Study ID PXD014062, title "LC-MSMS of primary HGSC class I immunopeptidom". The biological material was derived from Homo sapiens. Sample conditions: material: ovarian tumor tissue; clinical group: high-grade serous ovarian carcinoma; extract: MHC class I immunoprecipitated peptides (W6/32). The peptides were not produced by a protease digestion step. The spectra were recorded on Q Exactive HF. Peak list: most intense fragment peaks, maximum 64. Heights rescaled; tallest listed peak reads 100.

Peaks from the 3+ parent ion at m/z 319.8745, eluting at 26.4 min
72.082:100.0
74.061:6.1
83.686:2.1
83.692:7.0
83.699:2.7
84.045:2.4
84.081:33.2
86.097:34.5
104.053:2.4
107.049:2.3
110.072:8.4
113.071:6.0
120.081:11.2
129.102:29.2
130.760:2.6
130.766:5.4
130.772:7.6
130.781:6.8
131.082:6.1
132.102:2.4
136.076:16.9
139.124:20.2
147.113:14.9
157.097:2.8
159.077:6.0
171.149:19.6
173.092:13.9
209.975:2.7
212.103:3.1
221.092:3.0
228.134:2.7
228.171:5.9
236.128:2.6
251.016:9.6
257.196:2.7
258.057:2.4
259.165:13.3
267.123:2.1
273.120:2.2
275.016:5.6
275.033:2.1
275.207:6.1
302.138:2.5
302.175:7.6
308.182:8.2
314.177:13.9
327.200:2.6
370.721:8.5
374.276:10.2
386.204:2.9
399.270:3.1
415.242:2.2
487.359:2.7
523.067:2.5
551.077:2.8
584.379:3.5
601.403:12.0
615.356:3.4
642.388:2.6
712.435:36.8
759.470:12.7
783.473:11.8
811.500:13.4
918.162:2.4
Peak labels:
y1: 147.113
y1 2+: 74.061
y2: 275.207
y3: 374.276
y4: 487.359
y5: 601.403
y7: 759.470
b8: 811.500
y1-H2O: 129.102
y2-H2O: 257.196
y5-NH3: 584.379
a2: 171.149
a3: 228.171
GTN internal: 273.120
NIV internal: 327.200
GTNI internal: 386.204
V immonium: 72.082
K-NH3 immonium: 84.081
L/I immonium: 86.097
Peptide: VVGTNIVKK
Posterior probability: 99%
Mods: none
Precursor mass error: -0.2 ppm
Backbone bonds with an ion: 6 of 8
Protein match: Nucleolar pre-ribosomal-associated protein 1 (URB1, O60287)
Position in protein: 118-126
Organism: Homo sapiens
Precursor neutral mass: 956.602 Da